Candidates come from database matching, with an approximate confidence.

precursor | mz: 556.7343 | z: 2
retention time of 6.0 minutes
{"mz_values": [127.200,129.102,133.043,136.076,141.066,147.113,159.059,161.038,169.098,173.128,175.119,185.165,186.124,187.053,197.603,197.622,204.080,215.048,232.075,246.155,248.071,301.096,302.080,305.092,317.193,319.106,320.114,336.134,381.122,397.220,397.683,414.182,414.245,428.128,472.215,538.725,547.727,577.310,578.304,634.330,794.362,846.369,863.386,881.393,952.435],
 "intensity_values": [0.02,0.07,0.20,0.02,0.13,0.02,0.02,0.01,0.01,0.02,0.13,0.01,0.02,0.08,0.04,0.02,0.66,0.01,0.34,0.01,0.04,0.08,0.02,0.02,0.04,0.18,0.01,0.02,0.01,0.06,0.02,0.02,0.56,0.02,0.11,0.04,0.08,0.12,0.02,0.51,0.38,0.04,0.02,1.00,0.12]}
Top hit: C[Carbamidomethyl]ASC[Carbamidomethyl]GYPAAR, probability 0.99
Bond coverage: 9 of 9
Organism: Stylophora pistillata
Measured neutral mass: 1111.454 Da
Peak identities: {"133.043": "a1", "136.076": "imm. Y", "169.098": "int. PA", "175.119": "y1", "204.080": "a2", "232.075": "b2", "246.155": "y2", "248.071": "int. SC[Carbamidomethyl]", "301.096": "b3-H2O", "305.092": "int. SC[Carbamidomethyl]G", "317.193": "y3", "319.106": "b3", "381.122": "int. C[Carbamidomethyl]GY", "397.220": "y4-NH3", "397.683": "y7++", "414.245": "y4", "547.727": "precursor-H2O++", "577.310": "y5", "634.330": "y6", "794.362": "y7", "863.386": "y8-H2O", "881.393": "y8", "952.435": "y9"}

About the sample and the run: The specimen is from Stylophora pistillata. Conditions of this sample: material: whole body tissue; treatment: seawater pCO2 ~480 ppm (control); time: 62 days; medium: seawater at 28 C; method: Q Exactive HF, label-free. Protein digestion was performed with trypsin. Fragmentation = HCD.